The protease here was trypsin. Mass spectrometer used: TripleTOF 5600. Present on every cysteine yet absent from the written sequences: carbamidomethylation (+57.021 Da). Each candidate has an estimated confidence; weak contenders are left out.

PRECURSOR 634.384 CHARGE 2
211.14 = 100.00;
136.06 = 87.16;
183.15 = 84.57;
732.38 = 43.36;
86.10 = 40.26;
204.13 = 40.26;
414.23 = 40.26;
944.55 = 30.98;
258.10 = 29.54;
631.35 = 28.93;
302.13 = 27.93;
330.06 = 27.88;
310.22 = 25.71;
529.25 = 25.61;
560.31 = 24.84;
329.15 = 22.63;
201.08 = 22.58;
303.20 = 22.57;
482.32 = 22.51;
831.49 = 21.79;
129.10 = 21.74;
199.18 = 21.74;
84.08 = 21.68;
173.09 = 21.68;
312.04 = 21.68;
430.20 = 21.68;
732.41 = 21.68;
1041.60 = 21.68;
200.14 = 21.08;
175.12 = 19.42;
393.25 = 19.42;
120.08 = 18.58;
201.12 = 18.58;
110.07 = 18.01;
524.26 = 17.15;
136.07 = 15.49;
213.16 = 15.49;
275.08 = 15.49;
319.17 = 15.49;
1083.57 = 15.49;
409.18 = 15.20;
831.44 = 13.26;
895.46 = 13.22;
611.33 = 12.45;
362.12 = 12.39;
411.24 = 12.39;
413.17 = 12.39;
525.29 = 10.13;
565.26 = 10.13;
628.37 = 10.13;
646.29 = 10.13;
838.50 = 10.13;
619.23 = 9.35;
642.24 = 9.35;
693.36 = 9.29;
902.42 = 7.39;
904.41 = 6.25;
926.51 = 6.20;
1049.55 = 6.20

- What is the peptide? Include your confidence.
  * LIPLVTAEQVGK, probability 99%

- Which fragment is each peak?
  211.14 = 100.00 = none;
136.06 = 87.16 = none;
183.15 = 84.57 = none;
732.38 = 43.36 = none;
86.10 = 40.26 = immonium L/I;
204.13 = 40.26 = y2;
414.23 = 40.26 = none;
944.55 = 30.98 = y9;
258.10 = 29.54 = none;
631.35 = 28.93 = y6;
302.13 = 27.93 = none;
330.06 = 27.88 = none;
310.22 = 25.71 = int PLV;
529.25 = 25.61 = none;
560.31 = 24.84 = y5;
329.15 = 22.63 = int AEQ;
201.08 = 22.58 = none;
303.20 = 22.57 = y3;
482.32 = 22.51 = none;
831.49 = 21.79 = none;
129.10 = 21.74 = y1-H2O;
199.18 = 21.74 = a2;
84.08 = 21.68 = immonium K-NH3;
173.09 = 21.68 = none;
312.04 = 21.68 = none;
430.20 = 21.68 = none;
732.41 = 21.68 = none;
1041.60 = 21.68 = y10;
200.14 = 21.08 = none;
175.12 = 19.42 = none;
393.25 = 19.42 = none;
120.08 = 18.58 = none;
201.12 = 18.58 = none;
110.07 = 18.01 = none;
524.26 = 17.15 = none;
136.07 = 15.49 = none;
213.16 = 15.49 = none;
275.08 = 15.49 = none;
319.17 = 15.49 = none;
1083.57 = 15.49 = none;
409.18 = 15.20 = none;
831.44 = 13.26 = none;
895.46 = 13.22 = none;
611.33 = 12.45 = none;
362.12 = 12.39 = none;
411.24 = 12.39 = none;
413.17 = 12.39 = none;
525.29 = 10.13 = none;
565.26 = 10.13 = none;
628.37 = 10.13 = none;
646.29 = 10.13 = none;
838.50 = 10.13 = none;
619.23 = 9.35 = none;
642.24 = 9.35 = none;
693.36 = 9.29 = none;
902.42 = 7.39 = none;
904.41 = 6.25 = none;
926.51 = 6.20 = none;
1049.55 = 6.20 = none

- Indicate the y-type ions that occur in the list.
  y2, y3, y5, y6, y9 and y10.

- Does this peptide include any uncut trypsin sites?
  No, none.